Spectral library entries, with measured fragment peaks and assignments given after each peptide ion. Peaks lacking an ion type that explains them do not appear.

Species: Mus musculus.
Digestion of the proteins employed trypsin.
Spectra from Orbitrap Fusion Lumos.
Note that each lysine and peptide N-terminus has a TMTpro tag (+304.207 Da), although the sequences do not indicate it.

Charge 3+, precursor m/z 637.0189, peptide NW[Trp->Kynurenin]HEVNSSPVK
1244.596/25 b8-18
1175.576/49 b7
1157.565/50 b7-18
1088.543/207 b6
1070.539/39 b6-18
1060.549/33 a6
1034.614/39 y7
974.501/236 b5
946.506/114 a5
935.547/117 y6
875.432/999 b4
847.437/264 a4
821.505/111 y5
746.390/385 b3
734.473/149 y4
718.394/719 a3
647.440/725 y3
609.331/400 b2
581.336/204 a2
550.388/166 y2
480.217/24 internal HEVN
451.319/669 y1
419.256/68 b1
305.214/99 tag ion
267.108/65 internal HE
249.098/29 internal HE-18
197.128/26 internal PV
169.133/77 internal PV-28
110.071/308 immonium H
Chance of being right: 90%